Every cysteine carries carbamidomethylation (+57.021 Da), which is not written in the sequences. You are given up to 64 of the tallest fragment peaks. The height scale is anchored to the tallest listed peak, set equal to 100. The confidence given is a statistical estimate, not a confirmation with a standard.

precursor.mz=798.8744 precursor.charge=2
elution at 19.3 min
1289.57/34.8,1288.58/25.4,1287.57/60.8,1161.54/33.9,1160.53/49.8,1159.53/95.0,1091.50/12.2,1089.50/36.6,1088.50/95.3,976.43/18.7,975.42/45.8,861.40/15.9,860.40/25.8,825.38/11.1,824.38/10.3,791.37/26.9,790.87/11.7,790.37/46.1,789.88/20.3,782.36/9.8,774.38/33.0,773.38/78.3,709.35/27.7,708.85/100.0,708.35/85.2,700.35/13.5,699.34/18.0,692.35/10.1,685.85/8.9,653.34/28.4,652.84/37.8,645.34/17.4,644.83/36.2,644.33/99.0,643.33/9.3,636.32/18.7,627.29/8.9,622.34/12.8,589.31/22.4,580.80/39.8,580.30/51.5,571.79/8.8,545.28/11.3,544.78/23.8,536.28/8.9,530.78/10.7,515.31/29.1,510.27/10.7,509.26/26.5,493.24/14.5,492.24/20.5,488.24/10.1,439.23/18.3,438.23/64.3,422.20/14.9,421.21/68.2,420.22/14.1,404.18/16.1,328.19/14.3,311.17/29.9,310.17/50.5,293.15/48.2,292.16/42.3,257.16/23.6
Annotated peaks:
mz,ion
310.17,y2
438.23,y3
509.26,y4
622.34,y5
824.38,y7
515.31,b5
644.33,b6
773.38,b7
860.40,b8
975.42,b9
488.24,b9^2
1088.50,b10
544.78,b10^2
1159.53,b11
580.30,b11^2
1287.57,b12
708.35,b13^2
292.16,y2-H2O
293.15,y2-NH3
420.22,y3-H2O
421.21,y3-NH3
492.24,y4-NH3
627.29,b6-NH3
789.88,parent-H2O^2
422.20,y3-NH3 isotope
439.23,y3 isotope
510.27,y4 isotope
774.38,b7 isotope
861.40,b8 isotope
976.43,b9 isotope
1089.50,b10 isotope
1160.53,b11 isotope
1288.58,b12 isotope
Rank 1: KVDATEESDLAQQY, probability 0.99
Elemental formula: C67H105N17O28 | Calculated mass: 1595.7315 Da | Precursor mass error: +1.7 ppm | Backbone bonds with an ion: 9 of 13 | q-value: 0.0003 | Protein match: Protein disulfide-isomerase (P4HB, P07237) | Peptide ends: one end was not made by the enzyme | Residues whose order the peaks leave open: K1-T5

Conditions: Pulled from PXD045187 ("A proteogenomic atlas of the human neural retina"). Taxonomy: Homo sapiens. Sample details: material: neural retina; clinical group: healthy (no visual impairment). The peptides come from proteins digested with chymotrypsin. Recorded on timsTOF Pro 2. Expect fragment mass errors of up to 0.5 m/z.